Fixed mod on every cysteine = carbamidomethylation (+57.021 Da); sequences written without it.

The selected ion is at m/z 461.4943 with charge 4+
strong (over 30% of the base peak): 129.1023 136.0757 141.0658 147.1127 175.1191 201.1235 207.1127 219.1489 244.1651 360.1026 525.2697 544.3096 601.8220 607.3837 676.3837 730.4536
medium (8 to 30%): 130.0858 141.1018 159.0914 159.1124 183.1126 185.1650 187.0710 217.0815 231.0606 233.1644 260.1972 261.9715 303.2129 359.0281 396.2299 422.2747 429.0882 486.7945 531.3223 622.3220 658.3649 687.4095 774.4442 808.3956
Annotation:
175.1191  y1
303.2129  y2
531.3223  y4
730.4536  y6
422.2747  y7^2
486.7945  y8^2
544.3096  y9^2
601.8220  y10^2
658.3649  y11^2
187.0710  b2
360.1026  int. DDE
Proposed peptide: ADINNIDDEIAKDIKR
Reliability: 99%
Alternatives: none found
Molecular formula: C77H131N23O29 | Mass error: -0.1 ppm | Matched intensity: 28% | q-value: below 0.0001 | Protein: Thioredoxin domain-containing protein (TRIADDRAFT_60230, B3S7N1) | Measured neutral mass: 1841.948 Da | Order not fixed by the main ion series: A1-D2, I3-N5, A11-K12, D13-I14

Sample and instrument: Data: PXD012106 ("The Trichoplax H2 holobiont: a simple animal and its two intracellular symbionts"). The sample was prepared from Trichoplax sp. H2. Conditions of this sample: material: whole animals. Peptides were produced with trypsin as the protease. Mass spectrometer: Q Exactive. Fragmentation method: HCD.